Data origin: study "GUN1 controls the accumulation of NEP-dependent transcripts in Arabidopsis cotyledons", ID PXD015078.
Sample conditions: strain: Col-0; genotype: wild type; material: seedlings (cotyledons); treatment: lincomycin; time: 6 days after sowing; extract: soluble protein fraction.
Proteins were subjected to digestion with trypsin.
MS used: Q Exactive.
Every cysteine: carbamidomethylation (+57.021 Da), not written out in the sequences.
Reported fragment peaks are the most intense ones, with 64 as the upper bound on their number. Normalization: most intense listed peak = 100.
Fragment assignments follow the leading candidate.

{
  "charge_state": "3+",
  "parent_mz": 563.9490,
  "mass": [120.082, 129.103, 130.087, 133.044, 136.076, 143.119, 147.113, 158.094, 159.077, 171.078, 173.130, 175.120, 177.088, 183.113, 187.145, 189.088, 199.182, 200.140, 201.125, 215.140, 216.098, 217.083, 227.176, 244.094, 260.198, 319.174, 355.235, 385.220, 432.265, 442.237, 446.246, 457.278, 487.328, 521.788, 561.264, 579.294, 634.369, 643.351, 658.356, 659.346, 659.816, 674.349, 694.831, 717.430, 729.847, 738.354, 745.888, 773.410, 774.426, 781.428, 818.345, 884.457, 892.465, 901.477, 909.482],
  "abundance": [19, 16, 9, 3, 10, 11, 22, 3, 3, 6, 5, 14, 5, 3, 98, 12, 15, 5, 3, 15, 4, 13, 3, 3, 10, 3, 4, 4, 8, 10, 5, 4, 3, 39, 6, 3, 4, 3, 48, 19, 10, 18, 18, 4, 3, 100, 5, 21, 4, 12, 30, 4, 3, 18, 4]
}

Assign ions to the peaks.
133.044	imm C(cam)
158.094	y1-NH3
159.077	internal-SA
173.130	internal-LS-CO
175.120	y1
183.113	internal-LS-H2O
187.145	a2
201.125	internal-LS
215.140	b2
319.174	y3
385.220	internal-DLR
521.788	y9²⁺
658.356	y6
694.831	y12²⁺
729.847	b13²⁺
738.354	y13²⁺

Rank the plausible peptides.
TLSACDLRDPEISGR (high, 99%)

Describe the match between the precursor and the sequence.
theoretical_mz=563.9457; error=+5.9 ppm.

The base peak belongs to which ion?
mz=738.354; ion=y13²⁺; description=the last 13 residues (SACDLRDPEISGR), charge 2+